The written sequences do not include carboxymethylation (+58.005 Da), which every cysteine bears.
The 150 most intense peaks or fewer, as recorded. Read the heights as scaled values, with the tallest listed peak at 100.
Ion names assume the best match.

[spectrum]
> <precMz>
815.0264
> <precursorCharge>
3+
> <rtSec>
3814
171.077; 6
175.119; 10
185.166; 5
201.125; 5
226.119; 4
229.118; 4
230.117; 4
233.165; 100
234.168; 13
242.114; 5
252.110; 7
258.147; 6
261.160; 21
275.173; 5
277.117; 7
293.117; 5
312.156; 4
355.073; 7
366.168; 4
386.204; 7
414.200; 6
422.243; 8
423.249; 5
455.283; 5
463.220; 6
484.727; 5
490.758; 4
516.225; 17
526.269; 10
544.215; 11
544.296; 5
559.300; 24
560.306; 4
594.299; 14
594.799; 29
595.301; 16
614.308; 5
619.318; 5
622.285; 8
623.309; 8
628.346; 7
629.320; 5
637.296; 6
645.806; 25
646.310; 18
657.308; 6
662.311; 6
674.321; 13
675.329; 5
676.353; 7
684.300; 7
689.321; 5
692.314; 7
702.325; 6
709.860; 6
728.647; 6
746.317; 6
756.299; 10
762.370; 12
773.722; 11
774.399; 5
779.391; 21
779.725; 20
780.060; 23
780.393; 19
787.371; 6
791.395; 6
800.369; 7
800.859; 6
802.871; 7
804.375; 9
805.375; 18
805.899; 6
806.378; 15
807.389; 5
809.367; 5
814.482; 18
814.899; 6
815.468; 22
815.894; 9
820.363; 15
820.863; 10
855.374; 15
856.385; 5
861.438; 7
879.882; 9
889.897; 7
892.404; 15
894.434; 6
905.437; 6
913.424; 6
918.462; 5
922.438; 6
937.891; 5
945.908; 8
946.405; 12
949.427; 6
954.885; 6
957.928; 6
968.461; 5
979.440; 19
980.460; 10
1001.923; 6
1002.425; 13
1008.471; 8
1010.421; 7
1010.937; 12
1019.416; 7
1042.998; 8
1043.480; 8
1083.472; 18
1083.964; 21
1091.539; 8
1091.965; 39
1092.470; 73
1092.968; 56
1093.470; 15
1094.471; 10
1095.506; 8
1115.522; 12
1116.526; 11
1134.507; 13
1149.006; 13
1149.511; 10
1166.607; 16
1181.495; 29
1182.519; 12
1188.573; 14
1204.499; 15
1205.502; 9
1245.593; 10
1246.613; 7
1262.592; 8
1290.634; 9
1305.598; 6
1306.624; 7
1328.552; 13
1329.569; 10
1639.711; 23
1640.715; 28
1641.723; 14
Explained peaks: 275.173 = y2, 422.243 = y3, 559.300 = y4, 674.321 = y5, 805.375 = y6, 892.404 = y7, 979.440 = y8, 1181.495 = y10, 1328.552 = y11, 1639.711 = y14, 820.363 = y14++, 945.908 = y16++, 1010.421 = y17++, 1091.965 = y18++, 261.160 = b2, 804.375 = b6, 1115.522 = b9, 1262.592 = b10, 1149.006 = b19++, 258.147 = y2-NH3, 657.308 = y5-NH3, 787.371 = y6-H2O, 879.882 = y15-H2O++, 1001.923 = y17-NH3++, 1083.472 = y18-NH3++, 1002.425 = b17-H2O++, 233.165 = a2, 809.367 = prec-NH3+++, 312.156 = internal PDV, 544.215 = internal YENH, 234.168 = a2 13C, 423.249 = y3 13C, 560.306 = y4 13C, 675.329 = y5 13C, 806.378 = y6 13C, 820.863 = y14++ 13C, 946.405 = y16++ 13C, 1092.470 = y18++ 13C, 1092.968 = y18++ 13C2, 1093.470 = y18++ 13C3, 1116.526 = b9 13C, 1149.511 = b19++ 13C, 1640.715 = y14 13C, 1641.723 = y14 13C2
Call: FIYENHPDVFSDSSMDHFQK
Reliability: very high
PTMs: none
Molecular formula: C110H151N27O35S
Monoisotopic mass: 2442.0587 Da
Share of listed intensity explained: 46%
Backbone bonds with an ion: 14 of 19
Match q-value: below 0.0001
Order not fixed by the main ion series: F1-I2, N5-H6, P7-V9, S11-D12

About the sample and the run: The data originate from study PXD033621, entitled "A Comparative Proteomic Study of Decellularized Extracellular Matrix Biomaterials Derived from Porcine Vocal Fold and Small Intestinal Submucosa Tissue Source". Sample: Sus scrofa. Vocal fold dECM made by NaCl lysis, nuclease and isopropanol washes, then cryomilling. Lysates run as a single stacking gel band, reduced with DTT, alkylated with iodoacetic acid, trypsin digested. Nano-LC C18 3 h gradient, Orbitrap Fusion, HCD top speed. Experimental condition: material: vocal fold; treatment: decellularized. Peptides were generated by digestion with trypsin. Acquisition was done on Orbitrap Fusion.